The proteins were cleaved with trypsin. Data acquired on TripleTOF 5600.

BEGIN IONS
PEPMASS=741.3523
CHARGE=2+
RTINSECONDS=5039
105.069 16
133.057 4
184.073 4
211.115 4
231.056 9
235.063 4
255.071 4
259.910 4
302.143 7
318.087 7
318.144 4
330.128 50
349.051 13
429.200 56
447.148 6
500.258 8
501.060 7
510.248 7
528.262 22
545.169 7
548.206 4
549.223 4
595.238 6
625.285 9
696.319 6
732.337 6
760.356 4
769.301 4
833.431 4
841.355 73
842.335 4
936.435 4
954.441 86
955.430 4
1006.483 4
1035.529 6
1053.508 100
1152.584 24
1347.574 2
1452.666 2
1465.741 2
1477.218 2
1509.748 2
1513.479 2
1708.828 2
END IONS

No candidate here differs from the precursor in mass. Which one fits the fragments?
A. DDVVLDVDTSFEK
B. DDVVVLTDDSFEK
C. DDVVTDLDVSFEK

Answer: B (DDVVVLTDDSFEK).

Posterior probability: 0.99
Assigned peaks: 330.128 is b3; 429.200 is b4; 510.248 is y4; 528.262 is b5; 625.285 is y5; 732.337 is parent-H2O^2; 841.355 is y7; 936.435 is y8-H2O; 954.441 is y8; 1053.508 is y9; 1152.584 is y10